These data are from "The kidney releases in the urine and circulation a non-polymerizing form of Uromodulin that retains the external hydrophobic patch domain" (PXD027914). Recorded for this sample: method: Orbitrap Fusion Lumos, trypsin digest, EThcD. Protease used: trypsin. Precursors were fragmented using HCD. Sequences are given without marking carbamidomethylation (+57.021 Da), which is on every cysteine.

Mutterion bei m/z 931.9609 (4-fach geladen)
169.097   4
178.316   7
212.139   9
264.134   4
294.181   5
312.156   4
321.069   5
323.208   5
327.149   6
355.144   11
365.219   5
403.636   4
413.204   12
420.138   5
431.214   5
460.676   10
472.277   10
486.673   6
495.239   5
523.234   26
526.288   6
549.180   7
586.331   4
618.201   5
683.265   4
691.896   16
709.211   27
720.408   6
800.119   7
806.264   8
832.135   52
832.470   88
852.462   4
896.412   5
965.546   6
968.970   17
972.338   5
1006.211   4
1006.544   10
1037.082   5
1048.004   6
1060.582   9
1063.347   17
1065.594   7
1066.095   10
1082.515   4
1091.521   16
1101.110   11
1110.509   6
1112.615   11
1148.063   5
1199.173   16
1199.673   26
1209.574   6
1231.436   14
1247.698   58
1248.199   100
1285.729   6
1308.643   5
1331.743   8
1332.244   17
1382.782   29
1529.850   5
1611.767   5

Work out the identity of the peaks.
720.41 -> y6, 1060.58 -> y9 +PKD, 1285.73 -> y11 +PK, 1382.78 -> y12 +P, 691.90 -> y12++, 1529.85 -> y13 +F, 1037.08 -> y18++, 1065.59 -> y19++ +G, 1101.11 -> y20++ +A, 1199.17 -> y22++ +PV, 1247.70 -> y23++ +P, 832.14 -> y23+++, 1331.74 -> y25++ +PA, 1006.21 -> y28+++ +PPC, 321.07 -> b2 +CC, 420.14 -> b3 +V, 549.18 -> b4 +E, 709.21 -> b5 +C, 806.26 -> b6 +P, 1063.35 -> b8 +PC, 1231.44 -> b10 +PA, 586.33 -> y10-NH3++, 294.18 -> internal PPV, 323.21 -> internal PPK, 355.14 -> internal CPP, 365.22 -> internal APPV, 523.23 -> internal PPCPA, 832.47 -> y23+++ M+1, 1006.54 -> y28+++ M+1, 1066.10 -> y19++ M+1, 1199.67 -> y22++ M+1, 1248.20 -> y23++ M+1, 1332.24 -> y25++ M+1

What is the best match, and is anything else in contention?
1. CCVECPPCPAPPVAGPSVFLFPPKPKDTLMISR, firm, 99%